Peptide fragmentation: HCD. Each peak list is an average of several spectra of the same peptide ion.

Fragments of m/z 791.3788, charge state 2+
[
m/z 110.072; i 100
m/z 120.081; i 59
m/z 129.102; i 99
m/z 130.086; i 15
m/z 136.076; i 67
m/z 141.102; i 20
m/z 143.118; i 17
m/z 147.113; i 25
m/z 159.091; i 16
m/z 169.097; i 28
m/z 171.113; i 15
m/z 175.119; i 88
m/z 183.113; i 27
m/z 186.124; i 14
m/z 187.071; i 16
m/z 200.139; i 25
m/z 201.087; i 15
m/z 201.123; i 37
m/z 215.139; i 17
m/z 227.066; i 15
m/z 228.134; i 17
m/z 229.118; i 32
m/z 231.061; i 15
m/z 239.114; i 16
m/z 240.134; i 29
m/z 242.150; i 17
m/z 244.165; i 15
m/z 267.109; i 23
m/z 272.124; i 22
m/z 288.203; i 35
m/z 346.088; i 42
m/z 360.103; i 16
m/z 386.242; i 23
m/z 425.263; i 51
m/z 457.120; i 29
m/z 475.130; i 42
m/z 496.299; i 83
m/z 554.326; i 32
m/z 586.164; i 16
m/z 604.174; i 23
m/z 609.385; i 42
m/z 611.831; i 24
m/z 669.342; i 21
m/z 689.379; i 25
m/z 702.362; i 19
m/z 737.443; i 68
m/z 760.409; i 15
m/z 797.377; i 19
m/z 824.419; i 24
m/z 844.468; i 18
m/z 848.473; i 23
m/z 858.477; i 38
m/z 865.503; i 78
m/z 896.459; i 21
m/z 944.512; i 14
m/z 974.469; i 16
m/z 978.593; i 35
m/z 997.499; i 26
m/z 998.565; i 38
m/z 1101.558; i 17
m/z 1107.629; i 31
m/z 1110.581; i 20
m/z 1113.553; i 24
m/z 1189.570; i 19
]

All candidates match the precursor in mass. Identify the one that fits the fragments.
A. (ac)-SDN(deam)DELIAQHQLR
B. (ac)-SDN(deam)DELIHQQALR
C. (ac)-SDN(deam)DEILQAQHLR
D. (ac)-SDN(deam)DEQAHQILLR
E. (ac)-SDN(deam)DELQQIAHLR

E, that is, (ac)-SDN(deam)DELQQIAHLR. b and y ions matched in the spectrum: 11 for A, 11 for B, 12 for C, 10 for D and 14 for E.

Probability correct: 99%
Explained peaks: y1 175.119; y2 288.203; y3 425.263; y4 496.299; y5 609.385; y6 737.443; y7 865.503; y8 978.593; y9 1107.629; y10(2+) 611.831; y11(2+) 669.342; b3 360.103; b4 475.130; b5 604.174; y7-NH3 848.473; b2-H2O 227.066; b4-H2O 457.120; b5-H2O 586.164; internal DN(deam) 231.061; internal LQ 242.150; internal DN(deam)D 346.088; immonium H 110.072